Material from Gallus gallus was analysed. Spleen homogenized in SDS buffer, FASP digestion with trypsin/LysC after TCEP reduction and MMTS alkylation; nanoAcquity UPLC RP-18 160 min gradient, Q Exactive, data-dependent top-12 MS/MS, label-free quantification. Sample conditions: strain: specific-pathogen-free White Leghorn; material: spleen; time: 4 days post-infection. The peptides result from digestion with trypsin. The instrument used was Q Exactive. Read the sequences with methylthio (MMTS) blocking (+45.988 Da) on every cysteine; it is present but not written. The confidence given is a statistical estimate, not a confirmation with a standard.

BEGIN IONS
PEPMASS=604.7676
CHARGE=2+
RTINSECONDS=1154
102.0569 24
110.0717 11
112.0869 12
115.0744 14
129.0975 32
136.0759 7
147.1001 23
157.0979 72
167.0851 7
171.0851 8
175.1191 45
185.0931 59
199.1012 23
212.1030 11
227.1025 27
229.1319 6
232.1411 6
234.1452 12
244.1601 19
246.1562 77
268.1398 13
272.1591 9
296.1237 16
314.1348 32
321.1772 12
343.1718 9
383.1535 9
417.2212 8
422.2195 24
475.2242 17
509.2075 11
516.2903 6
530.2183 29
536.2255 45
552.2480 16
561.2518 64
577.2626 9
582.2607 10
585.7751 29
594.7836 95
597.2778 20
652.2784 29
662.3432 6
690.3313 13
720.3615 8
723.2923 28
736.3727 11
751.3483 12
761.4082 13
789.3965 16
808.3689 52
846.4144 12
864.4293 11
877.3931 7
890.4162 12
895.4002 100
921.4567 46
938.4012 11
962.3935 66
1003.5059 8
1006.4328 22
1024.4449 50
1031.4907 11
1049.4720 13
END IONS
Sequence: SPESGVDDTSSK
Reliability: 99%
Modifications: none
Theoretical neutral mass: 1207.5204 Da
Precursor mass error: +0.2 ppm
Share of listed intensity explained: 37%
Protein: Cyclin-G-associated kinase (GAK, A0A8V0YRN4)
Location: 837-848
Organism: Gallus gallus
Neutral mass: 1207.521 Da
Stretches of unproven order: D7-T9, S11-K12
Matched peaks:
* 157.0979 = a2
* 185.0931 = b2
* 234.1452 = y2
* 296.1237 = b3-H2O
* 314.1348 = b3
* 321.1772 = y3
* 383.1535 = b4-H2O
* 552.2480 = y11-H2O 2+
* 561.2518 = y11 2+
* 652.2784 = y6
* 751.3483 = y7
* 808.3689 = y8
* 877.3931 = y9-H2O
* 895.4002 = y9
* 1006.4328 = y10-H2O
* 1024.4449 = y10